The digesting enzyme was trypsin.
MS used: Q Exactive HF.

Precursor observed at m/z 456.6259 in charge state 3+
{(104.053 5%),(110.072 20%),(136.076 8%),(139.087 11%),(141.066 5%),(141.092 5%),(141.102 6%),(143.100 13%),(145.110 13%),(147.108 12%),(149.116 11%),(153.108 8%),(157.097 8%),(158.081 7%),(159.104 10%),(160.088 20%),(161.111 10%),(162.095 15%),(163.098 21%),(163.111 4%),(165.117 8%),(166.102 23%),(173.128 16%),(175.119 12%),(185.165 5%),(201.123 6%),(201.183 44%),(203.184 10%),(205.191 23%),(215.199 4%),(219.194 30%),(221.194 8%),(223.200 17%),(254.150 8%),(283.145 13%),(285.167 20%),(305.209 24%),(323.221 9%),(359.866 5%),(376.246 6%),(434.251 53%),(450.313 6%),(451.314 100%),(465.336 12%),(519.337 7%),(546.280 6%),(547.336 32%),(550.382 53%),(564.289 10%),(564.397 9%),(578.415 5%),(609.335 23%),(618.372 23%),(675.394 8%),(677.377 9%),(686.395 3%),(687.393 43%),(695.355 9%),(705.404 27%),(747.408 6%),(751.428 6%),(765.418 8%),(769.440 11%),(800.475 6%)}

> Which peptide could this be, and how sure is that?
1) [iTRAQ8plex]-EIASIVK[iTRAQ8plex], probability 0.98

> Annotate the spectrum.
cleaved tag	305.209
b1	434.251
y1	451.314
a2	519.337
b2	547.336
y2	550.382
b3	618.372
b4-H2O	687.393
b4	705.404
b5-H2O	800.475

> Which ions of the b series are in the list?
b1, b2, b3 and b4.

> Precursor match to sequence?
Calculated m/z 456.6288 implies an error of -6.3 ppm.